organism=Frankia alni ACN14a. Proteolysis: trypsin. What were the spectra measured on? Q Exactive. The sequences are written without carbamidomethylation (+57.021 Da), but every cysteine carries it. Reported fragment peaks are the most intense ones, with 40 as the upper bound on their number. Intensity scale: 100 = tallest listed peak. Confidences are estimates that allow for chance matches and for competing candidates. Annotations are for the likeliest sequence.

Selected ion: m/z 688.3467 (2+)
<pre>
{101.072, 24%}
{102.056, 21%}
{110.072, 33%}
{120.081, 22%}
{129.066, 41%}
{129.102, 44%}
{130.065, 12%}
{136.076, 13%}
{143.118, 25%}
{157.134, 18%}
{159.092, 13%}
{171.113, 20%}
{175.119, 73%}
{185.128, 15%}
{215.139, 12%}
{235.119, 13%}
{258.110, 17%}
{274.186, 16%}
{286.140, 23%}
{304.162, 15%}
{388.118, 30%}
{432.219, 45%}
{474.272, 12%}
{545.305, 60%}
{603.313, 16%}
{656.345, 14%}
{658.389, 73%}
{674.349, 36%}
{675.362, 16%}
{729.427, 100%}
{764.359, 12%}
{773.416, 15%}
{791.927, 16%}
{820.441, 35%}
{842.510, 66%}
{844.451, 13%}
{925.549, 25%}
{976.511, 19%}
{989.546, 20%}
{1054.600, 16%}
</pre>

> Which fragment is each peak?
175.119 [y1 +R]; 304.162 [y2 +E]; 432.219 [y3 +Q]; 545.305 [y4 +L]; 658.389 [y5 +L]; 729.427 [y6 +A]; 842.510 [y7 +L]; 989.546 [y8 +M[+15.9949]]; 129.066 [b2 +GA]; 258.110 [b3 +E]; 925.549 [y8-CH4SO]; 101.072 [a2]; 656.345 [parent-CH4SO++]; 157.134 [LA-CO internal]; 185.128 [LA internal]; 102.056 [Imm-E]

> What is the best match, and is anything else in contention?
GAEEM[+15.9949]LALLQER
How sure: 99%

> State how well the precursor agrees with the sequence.
Taking 688.3479 as the calculated m/z, the error equals -1.8 ppm.

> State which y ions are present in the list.
y1, y2, y3, y4, y5, y6, y7 and y8.